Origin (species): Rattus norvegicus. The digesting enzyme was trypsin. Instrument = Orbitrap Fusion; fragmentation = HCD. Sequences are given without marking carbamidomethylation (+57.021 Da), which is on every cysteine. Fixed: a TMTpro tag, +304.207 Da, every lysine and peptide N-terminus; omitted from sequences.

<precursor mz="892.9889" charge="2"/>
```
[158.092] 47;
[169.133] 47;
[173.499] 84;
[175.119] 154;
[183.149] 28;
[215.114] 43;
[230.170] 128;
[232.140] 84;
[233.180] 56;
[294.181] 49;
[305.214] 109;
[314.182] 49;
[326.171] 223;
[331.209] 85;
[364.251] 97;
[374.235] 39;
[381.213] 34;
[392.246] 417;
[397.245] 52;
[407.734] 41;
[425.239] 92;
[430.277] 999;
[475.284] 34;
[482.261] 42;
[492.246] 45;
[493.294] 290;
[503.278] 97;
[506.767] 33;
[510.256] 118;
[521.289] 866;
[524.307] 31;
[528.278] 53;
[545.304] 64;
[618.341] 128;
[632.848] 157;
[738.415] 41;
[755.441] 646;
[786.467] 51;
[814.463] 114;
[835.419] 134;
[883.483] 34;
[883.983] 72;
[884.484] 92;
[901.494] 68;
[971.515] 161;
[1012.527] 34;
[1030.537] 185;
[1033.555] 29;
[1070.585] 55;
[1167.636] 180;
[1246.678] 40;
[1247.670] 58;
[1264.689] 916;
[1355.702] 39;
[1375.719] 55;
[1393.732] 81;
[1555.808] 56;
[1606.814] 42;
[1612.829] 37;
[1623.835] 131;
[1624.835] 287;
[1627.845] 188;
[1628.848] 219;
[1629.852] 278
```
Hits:
  SEPPVSEPLDVVGR [0.99]
Modifications: only the fixed ones
Intensity explained: 78%
Backbone bonds with an ion: 12 of 13
Protein's organism: Rattus norvegicus
Measured neutral mass: 1783.963 Da
Identified fragments:
- y1-17, 158.092
- y1, 175.119
- y2-17, 215.114
- y2, 232.140
- int. PPV, 294.181
- cleaved tag, 305.214
- y3-17, 314.182
- int. PLD, 326.171
- y3, 331.209
- a1, 364.251
- int. PPVS, 381.213
- b1, 392.246
- int. PLDV, 425.239
- y4, 430.277
- a2, 493.294
- b2-18, 503.278
- int. PPVSE, 510.256
- b2, 521.289
- int. PLDVV, 524.307
- y5-17, 528.278
- y5, 545.304
- b3, 618.341
- y12^2+, 632.848
- y7-17, 738.415
- y7, 755.441
- a5, 786.467
- b5, 814.463
- b6-18, 883.483
- precursor-18^2+, 883.983
- y8, 884.484
- b6, 901.494
- y9, 971.515
- b7-18, 1012.527
- b7, 1030.537
- y10, 1070.585
- y11, 1167.636
- y12-18, 1246.678
- y12-17, 1247.670
- y12, 1264.689
- b10, 1355.702
- y13-18, 1375.719
- y13, 1393.732